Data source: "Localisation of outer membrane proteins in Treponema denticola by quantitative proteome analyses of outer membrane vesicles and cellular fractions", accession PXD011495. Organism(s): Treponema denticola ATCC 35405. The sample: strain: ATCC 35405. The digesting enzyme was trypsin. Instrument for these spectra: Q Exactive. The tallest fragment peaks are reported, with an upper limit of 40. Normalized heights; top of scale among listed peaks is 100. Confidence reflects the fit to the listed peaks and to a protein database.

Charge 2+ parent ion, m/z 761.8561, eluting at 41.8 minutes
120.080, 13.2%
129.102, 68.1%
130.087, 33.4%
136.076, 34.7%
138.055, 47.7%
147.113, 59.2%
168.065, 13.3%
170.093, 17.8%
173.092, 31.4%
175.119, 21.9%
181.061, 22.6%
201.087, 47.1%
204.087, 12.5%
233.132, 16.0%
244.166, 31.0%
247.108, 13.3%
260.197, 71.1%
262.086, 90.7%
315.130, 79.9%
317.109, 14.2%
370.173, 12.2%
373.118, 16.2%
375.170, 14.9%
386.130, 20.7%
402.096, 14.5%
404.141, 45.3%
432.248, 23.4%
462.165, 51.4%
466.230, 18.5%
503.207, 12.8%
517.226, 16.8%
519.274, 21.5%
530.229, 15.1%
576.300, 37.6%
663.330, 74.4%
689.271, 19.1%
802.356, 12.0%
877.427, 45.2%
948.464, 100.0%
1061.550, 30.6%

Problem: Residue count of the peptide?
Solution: The peptide has 15 residues.

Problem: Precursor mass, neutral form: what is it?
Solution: In daltons, 1521.698, from (m/z − 1.00728) × 2.

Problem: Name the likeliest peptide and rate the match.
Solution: AENM[Oxidation]IADVSGSGDIK
Estimated confidence: 99%
Could also be: n/a

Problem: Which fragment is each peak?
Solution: y10+ at 948.464, internal NM[Oxidation] at 262.086, b3+ at 315.130, y7+ at 663.330, y2+ at 260.197, y1-H2O+ at 129.102, y1+ at 147.113, b4+ at 462.165, b2+ at 201.087, y9+ at 877.427, y6+ at 576.300, y1-NH3+ at 130.087, a2+ at 173.092, y11+ at 1061.550, y4+ at 432.248, y5+ at 519.274, internal NM[Oxidation]I at 375.170, internal GSGD at 317.109

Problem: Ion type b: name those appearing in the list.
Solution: b2, b3 and b4.

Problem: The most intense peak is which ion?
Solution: m/z 948.464 = y10+; the last 10 residues (ADVSGSGDIK), charge 1+.